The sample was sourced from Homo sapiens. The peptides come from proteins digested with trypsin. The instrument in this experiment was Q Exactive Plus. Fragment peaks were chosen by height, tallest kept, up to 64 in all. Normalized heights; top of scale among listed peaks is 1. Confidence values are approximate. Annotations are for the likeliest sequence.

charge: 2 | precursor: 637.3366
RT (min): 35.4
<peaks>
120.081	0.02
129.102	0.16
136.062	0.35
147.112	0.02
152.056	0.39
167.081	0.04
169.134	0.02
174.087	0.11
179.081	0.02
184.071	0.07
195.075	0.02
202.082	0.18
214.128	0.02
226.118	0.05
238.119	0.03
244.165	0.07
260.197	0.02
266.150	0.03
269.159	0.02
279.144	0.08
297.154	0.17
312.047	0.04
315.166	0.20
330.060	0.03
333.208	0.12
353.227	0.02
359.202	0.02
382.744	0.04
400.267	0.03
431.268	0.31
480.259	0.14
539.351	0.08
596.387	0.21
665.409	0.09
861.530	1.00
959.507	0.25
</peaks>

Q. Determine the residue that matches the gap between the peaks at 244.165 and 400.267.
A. Gap: 156.102 | Match: arginine (R) | Residue mass: 156.101

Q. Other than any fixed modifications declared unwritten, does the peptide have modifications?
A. Yes. Modification(s): phosphorylation on S6.

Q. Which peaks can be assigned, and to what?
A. 147.112 is y(1) +K; 244.165 is y(2) +P; 400.267 is y(3) +R; 596.387 is y(5) +PV; 959.507 is y(8) +PVS[+79.9663]; 480.259 is y(8) 2+; 202.082 is b(2) +NS; 315.166 is b(3) +I; 129.102 is y(1)-H2O; 665.409 is y(6)-H3PO4; 333.208 is y(6)-H3PO4 2+; 382.744 is y(7)-H3PO4 2+; 861.530 is y(8)-H3PO4; 431.268 is y(8)-H3PO4 2+; 184.071 is b(2)-H2O; 297.154 is b(3)-H2O; 174.087 is a(2); 353.227 is internal PVR

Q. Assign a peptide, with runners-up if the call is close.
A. {"NSIPVS[+79.9663]PVRPK": "almost certain"}

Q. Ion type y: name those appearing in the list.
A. y1, y2, y3, y5 and y8.